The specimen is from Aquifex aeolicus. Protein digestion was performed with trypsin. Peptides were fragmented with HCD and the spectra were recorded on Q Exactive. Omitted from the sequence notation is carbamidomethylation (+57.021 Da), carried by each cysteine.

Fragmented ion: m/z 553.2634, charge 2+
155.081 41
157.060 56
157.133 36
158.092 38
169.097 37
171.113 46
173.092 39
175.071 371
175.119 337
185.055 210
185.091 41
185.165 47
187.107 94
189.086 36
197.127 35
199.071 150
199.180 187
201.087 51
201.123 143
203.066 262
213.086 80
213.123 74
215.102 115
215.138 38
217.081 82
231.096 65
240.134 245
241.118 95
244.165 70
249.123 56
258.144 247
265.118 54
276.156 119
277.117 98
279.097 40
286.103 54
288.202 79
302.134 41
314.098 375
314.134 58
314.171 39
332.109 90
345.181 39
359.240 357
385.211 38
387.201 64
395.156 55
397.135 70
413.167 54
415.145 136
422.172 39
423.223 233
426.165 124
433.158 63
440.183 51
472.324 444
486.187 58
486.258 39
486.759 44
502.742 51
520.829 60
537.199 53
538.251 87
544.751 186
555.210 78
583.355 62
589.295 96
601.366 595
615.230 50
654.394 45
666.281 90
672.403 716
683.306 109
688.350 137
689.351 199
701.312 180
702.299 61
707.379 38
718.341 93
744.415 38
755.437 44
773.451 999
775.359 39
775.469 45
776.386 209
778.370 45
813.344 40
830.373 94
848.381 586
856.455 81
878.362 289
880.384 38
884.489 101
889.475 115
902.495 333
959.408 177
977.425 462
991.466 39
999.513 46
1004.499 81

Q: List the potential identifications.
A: KEFYDFEK
Match confidence: firm

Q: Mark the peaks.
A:
b2-H2O 240.134
b2-NH3 241.118
b2 258.144
y2 276.156
b3-H2O 387.201
int(EFY-H2O) 422.172
y3 423.223
int(FYD) 426.165
int(EFY) 440.183
y4 538.251
parent-NH3++ 544.751
int(EFYD) 555.210
b5-NH3 666.281
b5 683.306
y5 701.312
b6-NH3 813.344
b6 830.373
y6 848.381
b7 959.408
y7 977.425
Probable second peptide in the scan: DSETAEIAIR/2 at m/z 552.78, with y1 175.119, b2 203.066, y2 288.202, b3 332.109, y3 359.240, b4 433.158, y4 472.324, y5 601.366, y6 672.403, y7 773.451, y8 902.495